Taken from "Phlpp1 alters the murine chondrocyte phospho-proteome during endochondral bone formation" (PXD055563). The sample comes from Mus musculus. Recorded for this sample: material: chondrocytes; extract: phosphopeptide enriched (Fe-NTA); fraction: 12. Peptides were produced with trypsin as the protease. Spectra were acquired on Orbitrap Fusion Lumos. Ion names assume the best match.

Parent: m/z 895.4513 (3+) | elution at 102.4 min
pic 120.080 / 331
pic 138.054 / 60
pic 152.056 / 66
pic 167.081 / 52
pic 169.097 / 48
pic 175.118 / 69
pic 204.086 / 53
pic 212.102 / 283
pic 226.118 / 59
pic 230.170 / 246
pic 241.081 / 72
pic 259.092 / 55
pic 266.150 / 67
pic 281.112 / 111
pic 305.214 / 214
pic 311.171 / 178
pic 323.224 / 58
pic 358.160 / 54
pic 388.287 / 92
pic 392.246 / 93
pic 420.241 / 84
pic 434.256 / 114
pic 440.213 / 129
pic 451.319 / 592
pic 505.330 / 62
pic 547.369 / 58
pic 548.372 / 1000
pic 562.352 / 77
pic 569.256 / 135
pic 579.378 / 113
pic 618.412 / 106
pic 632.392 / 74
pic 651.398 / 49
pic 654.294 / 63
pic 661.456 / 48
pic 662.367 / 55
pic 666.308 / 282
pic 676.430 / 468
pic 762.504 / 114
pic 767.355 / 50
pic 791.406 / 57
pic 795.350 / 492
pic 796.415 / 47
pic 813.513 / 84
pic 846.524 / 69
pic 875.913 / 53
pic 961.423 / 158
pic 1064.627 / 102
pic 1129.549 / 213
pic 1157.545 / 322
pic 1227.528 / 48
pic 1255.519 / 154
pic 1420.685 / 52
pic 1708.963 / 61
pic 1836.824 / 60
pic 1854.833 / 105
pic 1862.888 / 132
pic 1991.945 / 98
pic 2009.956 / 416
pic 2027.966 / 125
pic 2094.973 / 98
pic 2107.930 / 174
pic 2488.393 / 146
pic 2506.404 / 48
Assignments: 305.214 [whole tag] | 311.171 [internal VPN] | 358.160 [internal VEE] | 392.246 [a1] | 420.241 [b1] | 440.213 [internal PNVE] | 451.319 [y1] | 548.372 [y2] | 569.256 [internal PNVEE] | 661.456 [y3] | 666.308 [b3] | 762.504 [y4] | 767.355 [a4] | 795.350 [b4] | 961.423 [b6-H3PO4] | 1157.545 [b8-H3PO4] | 1227.528 [a8] | 1255.519 [b8]
First choice: [TMTpro]-DMDEPS[Phospho]PVPNVEEVTLPK[TMTpro]
Estimated confidence: high
Calculated mass: 2683.3313 Da | Error: +0.3 ppm | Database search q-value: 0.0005 | Protein match: SWI/SNF complex subunit SMARCC2 (Smarcc2, Q6PDG5) | Protein's organism: Mus musculus | Order taken from the database: M2-D3, P5-V8, P9-V14